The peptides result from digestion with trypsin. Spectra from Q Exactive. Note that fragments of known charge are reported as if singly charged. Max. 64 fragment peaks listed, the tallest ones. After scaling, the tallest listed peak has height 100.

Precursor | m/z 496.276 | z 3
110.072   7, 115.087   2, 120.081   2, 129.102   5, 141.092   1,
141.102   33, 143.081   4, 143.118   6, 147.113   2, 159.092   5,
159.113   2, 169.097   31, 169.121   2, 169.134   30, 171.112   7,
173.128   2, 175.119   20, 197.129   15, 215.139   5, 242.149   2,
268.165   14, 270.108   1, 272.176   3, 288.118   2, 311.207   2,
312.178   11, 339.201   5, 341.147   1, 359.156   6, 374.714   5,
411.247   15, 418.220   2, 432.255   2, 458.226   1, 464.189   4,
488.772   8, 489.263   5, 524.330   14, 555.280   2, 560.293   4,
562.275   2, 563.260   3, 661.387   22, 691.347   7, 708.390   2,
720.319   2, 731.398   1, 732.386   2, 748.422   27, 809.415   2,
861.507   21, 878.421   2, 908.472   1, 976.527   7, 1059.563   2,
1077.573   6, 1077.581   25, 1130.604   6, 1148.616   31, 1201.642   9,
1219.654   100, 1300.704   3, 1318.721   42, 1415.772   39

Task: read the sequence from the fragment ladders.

Precursor m/z 496.276 at 3+ works out to 1485.806 Da neutral mass.

y ions: C-terminus first, starting mass water plus a proton (19.018):
y1 175.119: +156.101 = R
y2 312.178: +137.059 = H
y3 411.247: +99.069 = V
y4 524.330: +113.083 = L/I
y5 661.387: +137.057 = H
y6 748.422: +87.035 = S
y7 861.507: +113.085 = L/I
y8 976.527: +115.020 = D
y9 1077.581: +101.054 = T
y10 1148.616: +71.035 = A
y11 1219.654: +71.038 = A
y12 1318.721: +99.067 = V
y13 1415.772: +97.051 = P
The whole peptide (MH+) lies 71.04 above the last y ion, matching A

b ladder (N-terminus first), start = proton (1.007):
b2 169.097: +168.090 = a gap that fits A + P (order open)
b3 268.165: +99.068 = V
b4 339.201: +71.036 = A

APVAATDISHLVHR is the matched peptide, and its calculated mass is 1485.805 Da. Note that the steps do not separate L from I.

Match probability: 99%
Ion assignments: 110.07 is imm H | 115.09 is int AA-CO | 141.10 is a2 | 143.08 is int AA | 143.12 is int VA-CO | 169.10 is b2 | 169.13 is int PV-CO | 171.11 is int VA | 175.12 is y1 | 197.13 is int PV | 242.15 is int VAA | 268.17 is b3 | 270.11 is int ATD-H2O | 288.12 is int ATD | 311.21 is a4 | 312.18 is y2 | 339.20 is b4 | 359.16 is int AATD | 374.71 is y6^2+ | 411.25 is y3 | 488.77 is y8^2+ | 524.33 is y4 | 555.28 is int PVAATD | 661.39 is y5 | 708.39 is y13^2+ | 731.40 is y6-NH3 | 748.42 is y6 | 861.51 is y7 | 976.53 is y8 | 1059.56 is y9-H2O | 1077.58 is y9 | 1130.60 is y10-H2O | 1148.62 is y10 | 1201.64 is y11-H2O | 1219.65 is y11 | 1300.70 is y12-H2O | 1318.72 is y12 | 1415.77 is y13